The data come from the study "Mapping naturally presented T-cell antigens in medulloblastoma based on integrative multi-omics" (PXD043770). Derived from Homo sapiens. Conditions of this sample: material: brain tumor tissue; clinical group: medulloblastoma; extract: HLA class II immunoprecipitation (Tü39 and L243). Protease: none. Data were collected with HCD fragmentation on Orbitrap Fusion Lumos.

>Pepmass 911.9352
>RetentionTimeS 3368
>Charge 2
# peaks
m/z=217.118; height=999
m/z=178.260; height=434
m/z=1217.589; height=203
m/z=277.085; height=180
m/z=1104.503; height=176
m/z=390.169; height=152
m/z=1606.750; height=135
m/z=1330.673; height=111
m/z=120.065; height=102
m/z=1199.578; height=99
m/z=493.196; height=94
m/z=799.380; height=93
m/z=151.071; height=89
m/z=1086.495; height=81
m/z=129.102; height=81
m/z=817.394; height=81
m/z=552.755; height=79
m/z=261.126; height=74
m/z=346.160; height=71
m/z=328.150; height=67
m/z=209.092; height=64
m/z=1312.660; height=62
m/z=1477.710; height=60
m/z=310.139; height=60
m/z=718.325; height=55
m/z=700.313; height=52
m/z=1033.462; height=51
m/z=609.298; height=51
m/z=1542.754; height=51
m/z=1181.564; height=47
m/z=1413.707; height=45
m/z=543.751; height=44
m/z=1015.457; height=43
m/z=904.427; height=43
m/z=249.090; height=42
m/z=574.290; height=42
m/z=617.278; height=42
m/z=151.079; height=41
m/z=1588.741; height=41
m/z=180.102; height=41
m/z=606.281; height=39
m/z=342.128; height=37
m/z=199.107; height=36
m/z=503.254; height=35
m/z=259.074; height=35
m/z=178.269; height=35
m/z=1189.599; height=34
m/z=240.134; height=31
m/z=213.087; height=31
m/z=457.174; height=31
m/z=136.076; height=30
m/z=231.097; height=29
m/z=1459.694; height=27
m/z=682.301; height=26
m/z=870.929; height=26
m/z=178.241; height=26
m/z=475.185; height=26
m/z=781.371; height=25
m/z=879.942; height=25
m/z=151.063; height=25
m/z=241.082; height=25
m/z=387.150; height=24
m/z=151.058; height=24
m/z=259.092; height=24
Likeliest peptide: ETEEKTVSEALLM[+15.9949]EPT
How sure: 99%
Next best: none
Molecular formula: C76H127N17O32S
Calculated mass: 1821.8554 Da
Precursor error: +0.3 ppm
Bond coverage: 12 of 15
Stretches of unproven order: E1-T2, E3-K5
Fragment ions: 217.118 = y2; 1217.589 = b11; 277.085 = M[+15.9949]E internal; 1104.503 = b10; 390.169 = LM[+15.9949]E internal; 1606.750 = b14; 1330.673 = b12; 120.065 = y1; 1199.578 = b11-H2O; 493.196 = y4; 799.380 = b7-H2O; 1086.495 = b10-H2O; 817.394 = b7; 552.755 = b10^2; 261.126 = LM[+15.9949] internal; 346.160 = y3; 328.150 = y3-H2O; 1312.660 = b12-H2O; 1477.710 = b13; 718.325 = b6; 700.313 = b6-H2O; 1033.462 = b9; 609.298 = b11^2; 1542.754 = b14-CH4SO; 1413.707 = b13-CH4SO; 543.751 = b10-H2O^2; 1015.457 = b9-H2O; 904.427 = b8; 249.090 = M[+15.9949]E-CO internal; 617.278 = b5; 1588.741 = b14-H2O; 606.281 = y5; 342.128 = b3-H2O; 199.107 = y2-H2O; 503.254 = LLM[+15.9949]E internal; 259.074 = M[+15.9949]E-H2O internal; 1189.599 = a11; 213.087 = b2-H2O; 231.097 = b2; 1459.694 = b13-H2O; 475.185 = y4-H2O; 241.082 = EE-H2O internal; 259.092 = EE internal